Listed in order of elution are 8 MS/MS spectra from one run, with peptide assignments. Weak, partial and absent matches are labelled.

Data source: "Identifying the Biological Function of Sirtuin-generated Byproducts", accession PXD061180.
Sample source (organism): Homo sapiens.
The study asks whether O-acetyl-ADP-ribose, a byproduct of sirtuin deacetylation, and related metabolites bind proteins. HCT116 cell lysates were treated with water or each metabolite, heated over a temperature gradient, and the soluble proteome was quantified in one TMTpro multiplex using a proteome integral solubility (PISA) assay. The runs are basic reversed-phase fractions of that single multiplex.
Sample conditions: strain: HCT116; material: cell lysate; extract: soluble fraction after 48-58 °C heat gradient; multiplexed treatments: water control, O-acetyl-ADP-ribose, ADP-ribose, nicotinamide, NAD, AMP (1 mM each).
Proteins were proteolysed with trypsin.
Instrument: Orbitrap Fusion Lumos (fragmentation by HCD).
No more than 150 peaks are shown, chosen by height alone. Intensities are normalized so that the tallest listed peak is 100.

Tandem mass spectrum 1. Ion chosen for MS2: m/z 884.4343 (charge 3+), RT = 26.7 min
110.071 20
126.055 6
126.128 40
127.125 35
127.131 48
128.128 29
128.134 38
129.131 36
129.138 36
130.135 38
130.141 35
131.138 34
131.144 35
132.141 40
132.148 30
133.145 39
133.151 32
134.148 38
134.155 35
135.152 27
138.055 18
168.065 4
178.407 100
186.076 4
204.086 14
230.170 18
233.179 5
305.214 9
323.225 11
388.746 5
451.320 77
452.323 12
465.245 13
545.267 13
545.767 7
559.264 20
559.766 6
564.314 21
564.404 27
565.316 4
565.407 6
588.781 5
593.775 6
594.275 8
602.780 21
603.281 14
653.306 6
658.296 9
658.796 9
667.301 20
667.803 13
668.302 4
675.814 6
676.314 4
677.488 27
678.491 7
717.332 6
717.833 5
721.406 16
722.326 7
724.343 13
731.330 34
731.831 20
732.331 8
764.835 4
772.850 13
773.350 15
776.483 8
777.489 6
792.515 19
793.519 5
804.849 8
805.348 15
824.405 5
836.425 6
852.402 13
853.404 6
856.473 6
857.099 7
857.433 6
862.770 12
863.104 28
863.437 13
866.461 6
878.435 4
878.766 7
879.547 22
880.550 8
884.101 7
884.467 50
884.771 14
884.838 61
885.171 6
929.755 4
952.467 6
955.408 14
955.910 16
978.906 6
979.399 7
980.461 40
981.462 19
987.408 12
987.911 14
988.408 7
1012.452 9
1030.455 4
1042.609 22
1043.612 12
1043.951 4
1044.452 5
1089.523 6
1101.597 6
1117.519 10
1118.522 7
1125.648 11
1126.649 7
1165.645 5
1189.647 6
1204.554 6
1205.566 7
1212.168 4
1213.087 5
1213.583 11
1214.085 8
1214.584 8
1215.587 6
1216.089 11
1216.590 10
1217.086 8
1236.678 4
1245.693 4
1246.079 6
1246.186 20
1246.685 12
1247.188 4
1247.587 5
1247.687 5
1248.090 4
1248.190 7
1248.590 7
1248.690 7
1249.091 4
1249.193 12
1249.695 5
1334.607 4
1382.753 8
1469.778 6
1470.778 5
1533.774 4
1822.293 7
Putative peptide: [TMTpro]-C[Carbamidomethyl]VC[Carbamidomethyl]QQHSEQM[Oxidation]YSDLIK[TMTpro] picked at isotope +1
Reliability: confident
Source protein: CDK2-associated and cullin domain-containing protein 1 (CACUL1, Q86Y37)
Order not fixed by the main ion series: none
Ion assignments:
* 451.320 = y1
* 564.404 = y2
* 677.488 = y3
* 792.515 = y4
* 879.547 = y5
* 1042.609 = y6
* 1189.647 = y7
* 1533.774 = y10
* 465.245 = b1
* 564.314 = b2
* 724.343 = b3
* 852.402 = b4
* 980.461 = b5
* 1117.519 = b6
* 559.264 = b6²⁺
* 1204.554 = b7
* 602.780 = b7²⁺
* 667.301 = b8²⁺
* 731.330 = b9²⁺
* 804.849 = b10²⁺
* 987.408 = b13²⁺
* 1125.648 = y7-CH4SO
* 1382.753 = y9-CH4SO
* 1469.778 = y10-CH4SO
* 593.775 = b7-H2O²⁺
* 658.296 = b8-H2O²⁺
* 722.326 = b9-H2O²⁺
* 824.405 = a4
* 952.467 = a5
* 1089.523 = a6
* 862.770 = prec-CH4SO³⁺
* 884.101 = prec³⁺
* 110.071 = imm. H
* 305.214 = whole tag
* 126.128 = tag reporter
* 127.125 = tag reporter
* 127.131 = tag reporter
* 128.128 = tag reporter
* 128.134 = tag reporter
* 129.131 = tag reporter
* 129.138 = tag reporter
* 130.135 = tag reporter
* 130.141 = tag reporter
* 131.138 = tag reporter
* 131.144 = tag reporter
* 132.141 = tag reporter
* 132.148 = tag reporter
* 133.145 = tag reporter
* 133.151 = tag reporter
* 134.148 = tag reporter
* 134.155 = tag reporter
* 135.152 = tag reporter
* 452.323 = y1+i
* 559.766 = b6²⁺+i
* 565.316 = b2+i
* 565.407 = y2+i
* 594.275 = b7-H2O²⁺+i
* 603.281 = b7²⁺+i
* 658.796 = b8-H2O²⁺+i
* 667.803 = b8²⁺+i
* 668.302 = b8²⁺+2i
* 678.491 = y3+i
* 731.831 = b9²⁺+i
* 732.331 = b9²⁺+2i
* 793.519 = y4+i
* 805.348 = b10²⁺+i
* 853.404 = b4+i
* 863.104 = prec-CH4SO³⁺+i
* 863.437 = prec-CH4SO³⁺+2i
* 880.550 = y5+i
* 981.462 = b5+i
* 987.911 = b13²⁺+i
* 988.408 = b13²⁺+2i
* 1043.612 = y6+i
* 1118.522 = b6+i
* 1126.649 = y7-CH4SO+i
* 1205.566 = b7+i
* 1470.778 = y10-CH4SO+i

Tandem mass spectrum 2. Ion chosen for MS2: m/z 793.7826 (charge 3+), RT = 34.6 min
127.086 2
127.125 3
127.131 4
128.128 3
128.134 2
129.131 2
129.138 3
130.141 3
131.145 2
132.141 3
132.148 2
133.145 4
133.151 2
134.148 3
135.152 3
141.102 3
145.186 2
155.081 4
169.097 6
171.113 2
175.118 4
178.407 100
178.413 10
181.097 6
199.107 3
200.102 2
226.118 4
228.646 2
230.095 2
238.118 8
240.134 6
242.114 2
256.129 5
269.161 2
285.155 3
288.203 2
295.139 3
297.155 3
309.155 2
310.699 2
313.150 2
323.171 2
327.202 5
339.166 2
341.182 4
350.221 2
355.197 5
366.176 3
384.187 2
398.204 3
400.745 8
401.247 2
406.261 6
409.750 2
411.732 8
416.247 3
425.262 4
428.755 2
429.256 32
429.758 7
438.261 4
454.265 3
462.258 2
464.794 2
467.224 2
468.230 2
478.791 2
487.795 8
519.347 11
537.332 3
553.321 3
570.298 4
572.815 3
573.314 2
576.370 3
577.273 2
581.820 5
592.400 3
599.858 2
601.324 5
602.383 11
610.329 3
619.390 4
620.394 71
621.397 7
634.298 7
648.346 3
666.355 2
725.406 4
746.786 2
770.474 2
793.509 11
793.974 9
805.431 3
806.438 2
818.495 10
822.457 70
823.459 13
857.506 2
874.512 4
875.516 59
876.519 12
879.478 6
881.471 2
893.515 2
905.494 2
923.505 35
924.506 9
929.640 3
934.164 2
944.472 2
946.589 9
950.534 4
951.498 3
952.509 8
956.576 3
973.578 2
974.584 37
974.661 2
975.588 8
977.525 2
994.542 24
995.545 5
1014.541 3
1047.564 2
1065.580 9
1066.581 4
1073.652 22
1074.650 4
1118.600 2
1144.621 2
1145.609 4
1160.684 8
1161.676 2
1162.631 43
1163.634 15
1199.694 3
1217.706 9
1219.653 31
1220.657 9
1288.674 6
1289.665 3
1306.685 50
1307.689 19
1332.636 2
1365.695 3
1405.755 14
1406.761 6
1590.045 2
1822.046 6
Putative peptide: [TMTpro]-TLTPTGVVSGPAATPTAQHLR
Reliability: confident
Source protein: Transcriptional coactivator YAP1 (YAP1, P46937)
Termini: one end was not made by the enzyme
Order not fixed by the main ion series: P4-T5, T16-A17
Ion assignments:
* 175.118 = y1
* 288.203 = y2
* 425.262 = y3
* 553.321 = y4
* 725.406 = y6
* 822.457 = y7
* 411.732 = y7²⁺
* 923.505 = y8
* 462.258 = y8²⁺
* 994.542 = y9
* 1065.580 = y10
* 1162.631 = y11
* 581.820 = y11²⁺
* 1219.653 = y12
* 610.329 = y12²⁺
* 1306.685 = y13
* 1405.755 = y14
* 406.261 = b1
* 519.347 = b2
* 620.394 = b3
* 818.495 = b5
* 875.516 = b6
* 974.584 = b7
* 1073.652 = b8
* 1160.684 = b9
* 1217.706 = b10
* 805.431 = y7-NH3
* 905.494 = y8-H2O
* 977.525 = y9-NH3
* 1047.564 = y10-H2O
* 1144.621 = y11-H2O
* 1145.609 = y11-NH3
* 572.815 = y11-H2O²⁺
* 601.324 = y12-H2O²⁺
* 1288.674 = y13-H2O
* 602.383 = b3-H2O
* 857.506 = b6-H2O
* 956.576 = b7-H2O
* 1199.694 = b10-H2O
* 592.400 = a3
* 946.589 = a7
* 127.086 = internal GP-CO
* 141.102 = internal PA-CO
* 155.081 = internal GP
* 169.097 = internal PA
* 171.113 = internal TP-CO
* 181.097 = internal TP-H2O
* 199.107 = internal TP
* 200.102 = internal AQ
* 226.118 = internal GPA
* 238.118 = internal PTG-H2O
* 240.134 = internal PAA
* 242.114 = internal SGP
* 256.129 = internal PTG
* 297.155 = internal GPAA
* 313.150 = internal SGPA
* 341.182 = internal VSGP
* 355.197 = internal PTGV
* 398.204 = internal PTAQ
* 454.265 = internal PTGVV
* 648.346 = internal PTAQHL
* 127.125 = tag reporter
* 127.131 = tag reporter
* 128.128 = tag reporter
* 128.134 = tag reporter
* 129.131 = tag reporter
* 129.138 = tag reporter
* 130.141 = tag reporter
* 131.145 = tag reporter
* 132.141 = tag reporter
* 132.148 = tag reporter
* 133.145 = tag reporter
* 133.151 = tag reporter
* 134.148 = tag reporter
* 135.152 = tag reporter
* 573.314 = y11-H2O²⁺+i
* 621.397 = b3+i
* 806.438 = y7-NH3+i
* 823.459 = y7+i
* 876.519 = b6+i
* 924.506 = y8+i
* 975.588 = b7+i
* 995.545 = y9+i
* 1066.581 = y10+i
* 1074.650 = b8+i
* 1163.634 = y11+i
* 1220.657 = y12+i
* 1307.689 = y13+i
* 1406.761 = y14+i

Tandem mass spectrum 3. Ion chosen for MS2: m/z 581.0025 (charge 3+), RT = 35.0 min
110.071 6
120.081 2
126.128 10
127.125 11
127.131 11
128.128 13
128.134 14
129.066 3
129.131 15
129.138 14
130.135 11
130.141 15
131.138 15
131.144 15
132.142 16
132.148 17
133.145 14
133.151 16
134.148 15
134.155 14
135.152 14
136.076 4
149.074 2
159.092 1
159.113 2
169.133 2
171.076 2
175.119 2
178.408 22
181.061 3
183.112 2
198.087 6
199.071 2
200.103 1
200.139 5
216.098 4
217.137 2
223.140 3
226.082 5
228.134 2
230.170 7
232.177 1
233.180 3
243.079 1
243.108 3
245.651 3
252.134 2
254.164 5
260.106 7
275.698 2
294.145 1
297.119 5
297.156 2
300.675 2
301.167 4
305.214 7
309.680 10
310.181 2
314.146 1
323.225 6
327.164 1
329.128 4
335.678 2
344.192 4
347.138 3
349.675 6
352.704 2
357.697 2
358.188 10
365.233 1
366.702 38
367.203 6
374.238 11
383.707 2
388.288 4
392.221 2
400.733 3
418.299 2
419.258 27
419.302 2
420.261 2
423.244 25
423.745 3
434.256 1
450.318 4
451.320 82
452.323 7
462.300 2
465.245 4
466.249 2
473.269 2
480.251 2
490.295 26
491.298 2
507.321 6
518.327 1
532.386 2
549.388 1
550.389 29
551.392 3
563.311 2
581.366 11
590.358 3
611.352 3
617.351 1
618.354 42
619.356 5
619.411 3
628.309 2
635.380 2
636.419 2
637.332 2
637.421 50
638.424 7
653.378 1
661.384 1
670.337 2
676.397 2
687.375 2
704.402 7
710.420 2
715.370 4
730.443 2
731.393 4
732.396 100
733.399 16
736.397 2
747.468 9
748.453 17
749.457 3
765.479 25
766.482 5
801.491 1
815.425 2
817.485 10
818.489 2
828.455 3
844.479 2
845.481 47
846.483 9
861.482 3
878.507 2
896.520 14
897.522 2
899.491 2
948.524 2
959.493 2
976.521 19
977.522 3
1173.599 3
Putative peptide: [TMTpro]-NAQNLMQSVK[TMTpro]
Reliability: confident
Source protein: Vinculin (VCL, P18206)
Termini: one end was not made by the enzyme
Order not fixed by the main ion series: none
Ion assignments:
* 451.320 = y1
* 550.389 = y2
* 275.698 = y2²⁺
* 637.421 = y3
* 765.479 = y4
* 896.520 = y5
* 419.258 = b1
* 490.295 = b2
* 618.354 = b3
* 732.396 = b4
* 845.481 = b5
* 976.521 = b6
* 619.411 = y3-H2O
* 747.468 = y4-H2O
* 748.453 = y4-NH3
* 374.238 = y4-H2O²⁺
* 878.507 = y5-H2O
* 617.351 = y8-H2O²⁺
* 473.269 = b2-NH3
* 715.370 = b4-NH3
* 828.455 = b5-NH3
* 959.493 = b6-NH3
* 1173.599 = b8-H2O
* 462.300 = a2
* 590.358 = a3
* 704.402 = a4
* 817.485 = a5
* 948.524 = a6
* 198.087 = internal QS-H2O
* 200.103 = internal AQ
* 200.139 = internal NL-CO
* 216.098 = internal QS
* 228.134 = internal NL
* 243.108 = internal QN
* 260.106 = internal MQ
* 314.146 = internal AQN
* 329.128 = internal MQS-H2O
* 347.138 = internal MQS
* 305.214 = whole tag
* 126.128 = tag reporter
* 127.125 = tag reporter
* 127.131 = tag reporter
* 128.128 = tag reporter
* 128.134 = tag reporter
* 129.131 = tag reporter
* 129.138 = tag reporter
* 130.135 = tag reporter
* 130.141 = tag reporter
* 131.138 = tag reporter
* 131.144 = tag reporter
* 132.142 = tag reporter
* 132.148 = tag reporter
* 133.145 = tag reporter
* 133.151 = tag reporter
* 134.148 = tag reporter
* 134.155 = tag reporter
* 135.152 = tag reporter
* 420.261 = b1+i
* 452.323 = y1+i
* 491.298 = b2+i
* 551.392 = y2+i
* 619.356 = b3+i
* 638.424 = y3+i
* 733.399 = b4+i
* 749.457 = y4-NH3+i
* 766.482 = y4+i
* 818.489 = a5+i
* 846.483 = b5+i
* 897.522 = y5+i
* 977.522 = b6+i

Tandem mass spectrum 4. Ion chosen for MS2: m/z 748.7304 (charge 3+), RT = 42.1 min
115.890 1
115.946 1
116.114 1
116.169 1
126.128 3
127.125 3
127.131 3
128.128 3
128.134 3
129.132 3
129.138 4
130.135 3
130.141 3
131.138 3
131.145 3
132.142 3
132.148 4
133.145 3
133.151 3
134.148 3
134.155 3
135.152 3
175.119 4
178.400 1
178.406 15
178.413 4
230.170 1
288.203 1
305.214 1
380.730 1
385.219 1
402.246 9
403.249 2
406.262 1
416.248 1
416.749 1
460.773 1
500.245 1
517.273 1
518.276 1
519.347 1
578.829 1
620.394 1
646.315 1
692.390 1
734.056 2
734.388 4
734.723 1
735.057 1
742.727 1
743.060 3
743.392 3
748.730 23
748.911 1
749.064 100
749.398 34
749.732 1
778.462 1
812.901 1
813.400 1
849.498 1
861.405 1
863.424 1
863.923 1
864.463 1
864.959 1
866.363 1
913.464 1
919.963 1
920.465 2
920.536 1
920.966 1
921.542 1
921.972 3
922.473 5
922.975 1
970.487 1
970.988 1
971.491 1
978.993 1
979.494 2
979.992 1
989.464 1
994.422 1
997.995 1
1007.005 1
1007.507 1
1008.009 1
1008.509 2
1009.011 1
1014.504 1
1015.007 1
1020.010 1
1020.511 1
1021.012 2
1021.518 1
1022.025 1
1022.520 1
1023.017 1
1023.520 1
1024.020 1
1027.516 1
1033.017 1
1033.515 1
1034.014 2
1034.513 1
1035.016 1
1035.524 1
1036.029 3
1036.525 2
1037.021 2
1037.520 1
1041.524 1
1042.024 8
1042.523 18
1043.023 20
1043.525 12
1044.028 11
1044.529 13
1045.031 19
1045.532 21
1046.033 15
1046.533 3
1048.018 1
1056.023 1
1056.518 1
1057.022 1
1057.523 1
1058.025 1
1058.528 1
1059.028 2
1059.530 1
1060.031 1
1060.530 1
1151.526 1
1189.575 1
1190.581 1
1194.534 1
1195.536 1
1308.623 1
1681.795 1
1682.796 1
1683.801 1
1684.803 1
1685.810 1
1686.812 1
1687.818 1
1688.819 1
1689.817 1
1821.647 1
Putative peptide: none found

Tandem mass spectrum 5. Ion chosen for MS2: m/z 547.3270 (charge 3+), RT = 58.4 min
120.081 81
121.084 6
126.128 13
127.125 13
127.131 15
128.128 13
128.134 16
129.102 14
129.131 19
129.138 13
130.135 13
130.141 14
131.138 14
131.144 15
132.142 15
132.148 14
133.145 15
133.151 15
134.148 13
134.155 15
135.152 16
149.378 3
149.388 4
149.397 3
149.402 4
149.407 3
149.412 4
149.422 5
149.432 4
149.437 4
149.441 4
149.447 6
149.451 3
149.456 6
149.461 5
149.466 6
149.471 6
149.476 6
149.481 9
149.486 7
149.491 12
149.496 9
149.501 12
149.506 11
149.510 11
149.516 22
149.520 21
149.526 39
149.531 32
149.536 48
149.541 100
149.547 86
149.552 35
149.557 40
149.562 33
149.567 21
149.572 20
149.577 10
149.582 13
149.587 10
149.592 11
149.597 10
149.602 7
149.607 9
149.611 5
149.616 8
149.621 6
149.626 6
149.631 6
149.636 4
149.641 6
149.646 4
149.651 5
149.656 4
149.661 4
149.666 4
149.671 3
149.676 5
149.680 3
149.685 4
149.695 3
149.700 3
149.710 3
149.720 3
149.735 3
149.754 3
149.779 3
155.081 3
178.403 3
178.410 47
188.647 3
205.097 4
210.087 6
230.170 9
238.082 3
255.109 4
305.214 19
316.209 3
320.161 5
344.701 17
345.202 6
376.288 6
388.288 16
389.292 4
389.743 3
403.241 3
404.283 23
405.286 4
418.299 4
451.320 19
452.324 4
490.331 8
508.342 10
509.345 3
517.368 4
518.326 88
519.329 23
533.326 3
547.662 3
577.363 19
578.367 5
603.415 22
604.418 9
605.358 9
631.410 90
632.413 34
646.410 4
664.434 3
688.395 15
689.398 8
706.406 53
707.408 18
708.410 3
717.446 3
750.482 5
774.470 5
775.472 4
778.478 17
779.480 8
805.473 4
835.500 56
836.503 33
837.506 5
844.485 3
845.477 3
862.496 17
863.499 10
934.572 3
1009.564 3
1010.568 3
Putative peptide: [TMTpro]-VNIFGVES[Dehydrated]GK[TMTpro]
Reliability: fairly confident
Source protein: Superkiller complex protein 8 (SKIC8, Q9GZS3)
Order not fixed by the main ion series: none
Ion assignments:
* 451.320 = y1
* 508.342 = y2
* 577.363 = y3
* 706.406 = y4
* 805.473 = y5
* 403.241 = y5²⁺
* 862.496 = y6
* 1009.564 = y7
* 404.283 = b1
* 518.326 = b2
* 631.410 = b3
* 778.478 = b4
* 835.500 = b5
* 934.572 = b6
* 688.395 = y4-H2O
* 344.701 = y4-H2O²⁺
* 844.485 = y6-H2O
* 376.288 = a1
* 490.331 = a2
* 603.415 = a3
* 750.482 = a4
* 120.081 = imm. F
* 305.214 = whole tag
* 126.128 = tag reporter
* 127.125 = tag reporter
* 127.131 = tag reporter
* 128.128 = tag reporter
* 128.134 = tag reporter
* 129.131 = tag reporter
* 129.138 = tag reporter
* 130.135 = tag reporter
* 130.141 = tag reporter
* 131.138 = tag reporter
* 131.144 = tag reporter
* 132.142 = tag reporter
* 132.148 = tag reporter
* 133.145 = tag reporter
* 133.151 = tag reporter
* 134.148 = tag reporter
* 134.155 = tag reporter
* 135.152 = tag reporter
* 121.084 = imm. F+i
* 345.202 = y4-H2O²⁺+i
* 405.286 = b1+i
* 452.324 = y1+i
* 509.345 = y2+i
* 519.329 = b2+i
* 578.367 = y3+i
* 604.418 = a3+i
* 632.413 = b3+i
* 689.398 = y4-H2O+i
* 707.408 = y4+i
* 708.410 = y4+2i
* 779.480 = b4+i
* 836.503 = b5+i
* 837.506 = b5+2i
* 863.499 = y6+i
* 1010.568 = y7+i

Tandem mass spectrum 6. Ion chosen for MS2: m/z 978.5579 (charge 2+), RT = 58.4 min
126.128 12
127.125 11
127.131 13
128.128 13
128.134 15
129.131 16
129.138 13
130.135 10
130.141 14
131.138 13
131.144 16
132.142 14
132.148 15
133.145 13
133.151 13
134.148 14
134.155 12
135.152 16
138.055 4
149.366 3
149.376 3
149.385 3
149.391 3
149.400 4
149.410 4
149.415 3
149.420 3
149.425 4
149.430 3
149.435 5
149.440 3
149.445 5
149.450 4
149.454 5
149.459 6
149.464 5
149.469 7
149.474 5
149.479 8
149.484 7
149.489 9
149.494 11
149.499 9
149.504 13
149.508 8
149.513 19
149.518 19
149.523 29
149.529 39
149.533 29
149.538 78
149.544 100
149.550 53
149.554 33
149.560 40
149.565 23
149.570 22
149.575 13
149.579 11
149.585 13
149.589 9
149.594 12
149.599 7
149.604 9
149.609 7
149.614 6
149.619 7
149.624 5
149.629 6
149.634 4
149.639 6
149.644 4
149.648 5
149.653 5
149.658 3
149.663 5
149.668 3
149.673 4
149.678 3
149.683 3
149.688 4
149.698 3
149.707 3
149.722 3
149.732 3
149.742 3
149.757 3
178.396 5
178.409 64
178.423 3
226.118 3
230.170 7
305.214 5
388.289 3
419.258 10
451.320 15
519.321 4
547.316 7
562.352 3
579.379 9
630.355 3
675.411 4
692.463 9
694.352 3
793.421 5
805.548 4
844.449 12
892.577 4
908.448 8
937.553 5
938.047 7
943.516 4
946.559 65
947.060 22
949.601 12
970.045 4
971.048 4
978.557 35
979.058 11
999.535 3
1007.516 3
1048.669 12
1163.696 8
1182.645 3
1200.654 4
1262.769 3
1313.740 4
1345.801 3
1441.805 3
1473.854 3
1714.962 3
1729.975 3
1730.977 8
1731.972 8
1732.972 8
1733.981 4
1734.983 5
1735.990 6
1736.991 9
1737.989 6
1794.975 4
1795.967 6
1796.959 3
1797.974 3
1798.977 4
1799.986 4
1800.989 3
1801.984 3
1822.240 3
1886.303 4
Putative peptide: [TMTpro]-NGAM[Oxidation]VDVGSLLQK[TMTpro]
Reliability: fairly confident
Source protein: Cell division cycle and apoptosis regulator protein 1 (CCAR1, Q8IX12)
Termini: one end was not made by the enzyme
Order not fixed by the main ion series: G2-A3
Ion assignments:
* 451.320 = y1
* 579.379 = y2
* 692.463 = y3
* 805.548 = y4
* 892.577 = y5
* 949.601 = y6
* 1048.669 = y7
* 1163.696 = y8
* 1262.769 = y9
* 419.258 = b1
* 547.316 = b3
* 694.352 = b4
* 793.421 = b5
* 908.448 = b6
* 1007.516 = b7
* 562.352 = y2-NH3
* 1345.801 = y10-CH4SO
* 1473.854 = y12-CH4SO
* 630.355 = b4-CH4SO
* 844.449 = b6-CH4SO
* 943.516 = b7-CH4SO
* 1200.654 = b10-CH4SO
* 1313.740 = b11-CH4SO
* 1441.805 = b12-CH4SO
* 519.321 = a3
* 946.559 = prec-CH4SO²⁺
* 970.045 = prec-NH3²⁺
* 978.557 = prec²⁺
* 305.214 = whole tag
* 126.128 = tag reporter
* 127.125 = tag reporter
* 127.131 = tag reporter
* 128.128 = tag reporter
* 128.134 = tag reporter
* 129.131 = tag reporter
* 129.138 = tag reporter
* 130.135 = tag reporter
* 130.141 = tag reporter
* 131.138 = tag reporter
* 131.144 = tag reporter
* 132.142 = tag reporter
* 132.148 = tag reporter
* 133.145 = tag reporter
* 133.151 = tag reporter
* 134.148 = tag reporter
* 134.155 = tag reporter
* 135.152 = tag reporter
* 947.060 = prec-CH4SO²⁺+i
* 979.058 = prec²⁺+i

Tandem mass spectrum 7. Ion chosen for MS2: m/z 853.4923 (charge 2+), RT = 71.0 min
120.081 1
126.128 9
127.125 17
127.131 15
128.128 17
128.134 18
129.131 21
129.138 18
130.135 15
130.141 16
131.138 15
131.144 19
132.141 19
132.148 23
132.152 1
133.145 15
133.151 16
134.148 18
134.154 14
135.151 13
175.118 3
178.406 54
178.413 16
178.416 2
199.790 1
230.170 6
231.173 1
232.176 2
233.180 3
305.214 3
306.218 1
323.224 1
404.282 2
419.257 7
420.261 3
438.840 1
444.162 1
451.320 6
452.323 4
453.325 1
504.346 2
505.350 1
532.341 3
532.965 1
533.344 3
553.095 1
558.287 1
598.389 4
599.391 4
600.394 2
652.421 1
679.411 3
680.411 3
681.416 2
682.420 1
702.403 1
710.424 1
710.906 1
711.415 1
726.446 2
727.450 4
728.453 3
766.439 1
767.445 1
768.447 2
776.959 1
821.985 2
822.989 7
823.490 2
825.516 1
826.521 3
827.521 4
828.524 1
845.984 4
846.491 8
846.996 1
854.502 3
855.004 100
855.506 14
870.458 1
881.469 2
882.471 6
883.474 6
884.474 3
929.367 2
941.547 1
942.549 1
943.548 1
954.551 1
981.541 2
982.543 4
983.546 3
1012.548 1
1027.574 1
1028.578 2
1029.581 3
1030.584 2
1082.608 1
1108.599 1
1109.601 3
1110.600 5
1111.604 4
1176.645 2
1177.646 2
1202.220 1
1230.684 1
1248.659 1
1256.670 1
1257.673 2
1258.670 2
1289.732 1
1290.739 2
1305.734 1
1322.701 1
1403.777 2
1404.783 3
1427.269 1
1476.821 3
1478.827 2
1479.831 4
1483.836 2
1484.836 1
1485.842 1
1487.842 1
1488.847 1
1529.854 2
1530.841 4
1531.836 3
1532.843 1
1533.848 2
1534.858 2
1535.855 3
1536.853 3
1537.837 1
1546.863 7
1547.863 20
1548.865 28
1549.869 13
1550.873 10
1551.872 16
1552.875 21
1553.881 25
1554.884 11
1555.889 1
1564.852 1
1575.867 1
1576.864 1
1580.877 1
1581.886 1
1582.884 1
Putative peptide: [TMTpro]-NLFSDVQFK[TMTpro]
Reliability: fairly confident
Source protein: X-ray repair cross-complementing protein 6 (XRCC6, P12956)
Termini: one end was not made by the enzyme
Order not fixed by the main ion series: none
Ion assignments:
* 451.320 = y1
* 598.389 = y2
* 726.446 = y3
* 825.516 = y4
* 1027.574 = y6
* 419.257 = b1
* 532.341 = b2
* 679.411 = b3
* 766.439 = b4
* 881.469 = b5
* 1108.599 = b7
* 504.346 = a2
* 120.081 = imm. F
* 305.214 = whole tag
* 126.128 = tag reporter
* 127.125 = tag reporter
* 127.131 = tag reporter
* 128.128 = tag reporter
* 128.134 = tag reporter
* 129.131 = tag reporter
* 129.138 = tag reporter
* 130.135 = tag reporter
* 130.141 = tag reporter
* 131.138 = tag reporter
* 131.144 = tag reporter
* 132.141 = tag reporter
* 132.148 = tag reporter
* 132.152 = tag reporter
* 133.145 = tag reporter
* 133.151 = tag reporter
* 134.148 = tag reporter
* 134.154 = tag reporter
* 135.151 = tag reporter
* 306.218 = whole tag+i
* 420.261 = b1+i
* 452.323 = y1+i
* 453.325 = y1+2i

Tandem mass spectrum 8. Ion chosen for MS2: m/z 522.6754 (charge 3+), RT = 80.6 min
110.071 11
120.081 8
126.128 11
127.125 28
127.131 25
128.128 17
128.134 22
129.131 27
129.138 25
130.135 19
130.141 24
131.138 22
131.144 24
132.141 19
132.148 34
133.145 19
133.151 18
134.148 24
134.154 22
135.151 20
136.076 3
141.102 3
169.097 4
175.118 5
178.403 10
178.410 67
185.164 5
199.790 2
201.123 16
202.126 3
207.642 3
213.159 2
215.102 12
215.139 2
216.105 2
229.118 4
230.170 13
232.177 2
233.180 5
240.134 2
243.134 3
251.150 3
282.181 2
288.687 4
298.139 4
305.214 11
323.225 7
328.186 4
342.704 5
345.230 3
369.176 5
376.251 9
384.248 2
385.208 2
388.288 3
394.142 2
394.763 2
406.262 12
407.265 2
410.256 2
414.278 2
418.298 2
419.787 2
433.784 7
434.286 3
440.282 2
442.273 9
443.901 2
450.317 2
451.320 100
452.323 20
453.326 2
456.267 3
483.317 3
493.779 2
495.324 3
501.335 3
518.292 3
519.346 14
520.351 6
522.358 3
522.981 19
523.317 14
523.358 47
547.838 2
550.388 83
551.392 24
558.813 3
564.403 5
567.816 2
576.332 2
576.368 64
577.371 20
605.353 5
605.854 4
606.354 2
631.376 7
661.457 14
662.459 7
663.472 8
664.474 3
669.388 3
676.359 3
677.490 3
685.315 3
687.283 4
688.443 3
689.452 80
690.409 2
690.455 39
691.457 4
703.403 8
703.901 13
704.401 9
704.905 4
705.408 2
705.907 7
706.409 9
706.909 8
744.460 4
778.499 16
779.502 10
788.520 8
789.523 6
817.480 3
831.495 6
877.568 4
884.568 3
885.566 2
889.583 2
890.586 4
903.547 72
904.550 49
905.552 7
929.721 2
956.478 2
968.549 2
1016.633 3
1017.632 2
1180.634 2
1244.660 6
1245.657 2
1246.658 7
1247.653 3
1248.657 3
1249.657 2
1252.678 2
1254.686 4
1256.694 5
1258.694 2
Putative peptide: [TMTpro]-TLGLVDIVK[TMTpro]
Reliability: confident
Source protein: Poly [ADP-ribose] polymerase 1 (PARP1, P09874)
Termini: one end was not made by the enzyme
Order not fixed by the main ion series: none
Ion assignments:
* 451.320 = y1
* 550.388 = y2
* 663.472 = y3
* 778.499 = y4
* 877.568 = y5
* 406.262 = b1
* 519.346 = b2
* 576.368 = b3
* 689.452 = b4
* 788.520 = b5
* 903.547 = b6
* 1016.633 = b7
* 501.335 = b2-H2O
* 661.457 = a4
* 185.164 = internal LV-CO
* 201.123 = internal DI-CO
* 213.159 = internal LV
* 215.102 = internal VD
* 229.118 = internal DI
* 328.186 = internal LVD
* 385.208 = internal GLVD
* 305.214 = whole tag
* 126.128 = tag reporter
* 127.125 = tag reporter
* 127.131 = tag reporter
* 128.128 = tag reporter
* 128.134 = tag reporter
* 129.131 = tag reporter
* 129.138 = tag reporter
* 130.135 = tag reporter
* 130.141 = tag reporter
* 131.138 = tag reporter
* 131.144 = tag reporter
* 132.141 = tag reporter
* 132.148 = tag reporter
* 133.145 = tag reporter
* 133.151 = tag reporter
* 134.148 = tag reporter
* 134.154 = tag reporter
* 135.151 = tag reporter
* 202.126 = internal DI-CO+i
* 216.105 = internal VD+i
* 407.265 = b1+i
* 452.323 = y1+i
* 453.326 = y1+2i
* 520.351 = b2+i
* 551.392 = y2+i
* 577.371 = b3+i
* 662.459 = a4+i
* 664.474 = y3+i
* 690.455 = b4+i
* 691.457 = b4+2i
* 779.502 = y4+i
* 789.523 = b5+i
* 904.550 = b6+i
* 905.552 = b6+2i
* 1017.632 = b7+i